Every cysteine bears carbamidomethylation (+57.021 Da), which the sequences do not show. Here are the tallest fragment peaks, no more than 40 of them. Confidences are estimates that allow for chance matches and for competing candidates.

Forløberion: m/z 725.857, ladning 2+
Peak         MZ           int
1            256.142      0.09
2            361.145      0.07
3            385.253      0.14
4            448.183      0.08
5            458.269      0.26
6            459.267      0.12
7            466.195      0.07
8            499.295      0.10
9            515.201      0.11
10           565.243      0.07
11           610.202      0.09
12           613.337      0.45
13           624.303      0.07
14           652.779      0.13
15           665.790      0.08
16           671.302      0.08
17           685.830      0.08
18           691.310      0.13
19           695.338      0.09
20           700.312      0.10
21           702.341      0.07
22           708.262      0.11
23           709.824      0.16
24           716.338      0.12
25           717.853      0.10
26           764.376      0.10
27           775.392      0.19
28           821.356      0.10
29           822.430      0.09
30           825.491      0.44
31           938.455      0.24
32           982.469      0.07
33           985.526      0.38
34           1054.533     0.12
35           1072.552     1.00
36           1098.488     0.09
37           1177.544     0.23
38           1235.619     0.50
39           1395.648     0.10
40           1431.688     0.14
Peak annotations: b3-H2O 361.15 | y3 385.25 | b4-H2O 448.18 | b4 466.20 | y4 499.30 | y5 613.34 | b6-NH3 708.26 | b7-NH3 821.36 | y7 825.49 | y8 985.53 | y9-H2O 1054.53 | y9 1072.55 | y10 1235.62
Peptide: NTYSCVLNNPIR
Probability: 0.85
Next best: NTYSCVINNPIR, 0.10
Mass alone cannot separate the I and L versions.
PTMs: only the fixed ones | Theoretical neutral mass: 1449.7034 Da | Share of listed intensity explained: 53% | Cleavages seen: 7 of 11 | Measured neutral mass: 1449.699 Da
Likely interfering peptide: APWCYTTDPSVR, charge 2, m/z 726.83; its peaks: y4 458.27 | b4 515.20 | y7 775.39 | y8 938.46 | y9 1098.49

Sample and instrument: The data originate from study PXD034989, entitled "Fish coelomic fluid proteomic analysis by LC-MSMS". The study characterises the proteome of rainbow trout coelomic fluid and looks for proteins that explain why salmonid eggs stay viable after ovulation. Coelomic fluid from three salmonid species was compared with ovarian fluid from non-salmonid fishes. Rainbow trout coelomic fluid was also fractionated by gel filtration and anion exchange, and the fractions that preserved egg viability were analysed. The peptides result from digestion with trypsin. Instrument = timsTOF Pro.